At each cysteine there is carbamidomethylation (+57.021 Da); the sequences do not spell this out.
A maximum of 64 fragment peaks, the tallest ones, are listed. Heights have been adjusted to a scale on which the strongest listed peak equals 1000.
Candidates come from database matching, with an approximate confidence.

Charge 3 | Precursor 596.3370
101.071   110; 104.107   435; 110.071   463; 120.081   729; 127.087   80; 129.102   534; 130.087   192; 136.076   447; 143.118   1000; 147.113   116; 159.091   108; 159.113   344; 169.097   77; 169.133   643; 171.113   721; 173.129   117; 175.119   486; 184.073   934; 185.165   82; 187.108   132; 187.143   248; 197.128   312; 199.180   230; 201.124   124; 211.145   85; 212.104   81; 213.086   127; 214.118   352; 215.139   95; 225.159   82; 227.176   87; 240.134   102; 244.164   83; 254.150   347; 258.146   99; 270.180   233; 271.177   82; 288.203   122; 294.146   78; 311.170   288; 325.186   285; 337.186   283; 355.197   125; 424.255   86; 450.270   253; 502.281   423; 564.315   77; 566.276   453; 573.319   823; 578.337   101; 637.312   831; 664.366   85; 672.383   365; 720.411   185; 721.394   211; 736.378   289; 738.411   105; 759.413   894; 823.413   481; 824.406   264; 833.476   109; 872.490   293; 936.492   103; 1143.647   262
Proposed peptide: GIVNPVGTILSVAMM(+15.99)LR - tentative, 50%; or GIVNPVGTILSVAM(+15.99)MLR - tentative, 45%
Localization is not certain.
Source protein: 3-isopropylmalate dehydrogenase (leu-1, P34738)
Taxon: Neurospora crassa
Observed mass: 1785.989 Da
Peak annotations, taking the likeliest candidate: a2 = 143.118 | y14^2 = 759.413 | y5 = 637.312 | y5-CH4SO = 573.319 | b2 = 171.113 | y1 = 175.119 | y7 = 823.413 | y4 = 566.276 | y4-CH4SO = 502.281 | y6-CH4SO = 672.383 | internal PVG = 254.150 | y6 = 736.378 | internal VNP = 311.170 | y11-CH4SO = 1143.647 | b3 = 270.180 | b8-NH3 = 721.394 | b8-H2O = 720.411 | internal PVGT = 355.197 | y2 = 288.203 | b9-H2O = 833.476 | b8 = 738.411 | y8 = 936.492 | internal VGT-H2O = 240.134 | internal VGT = 258.146 | internal IVNP = 424.255 | y2-NH3 = 271.177

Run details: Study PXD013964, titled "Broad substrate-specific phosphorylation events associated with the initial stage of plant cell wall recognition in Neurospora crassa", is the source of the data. Organism of origin: Neurospora crassa. The sample: strain: FGSC 2489; genotype: wild type; medium: Vogel's salts, pre-grown on 2% sucrose; treatment: glucomannodextrins; dose: 2 mM; time: 2 minute. The peptides come from proteins digested with trypsin. The data come from Q Exactive.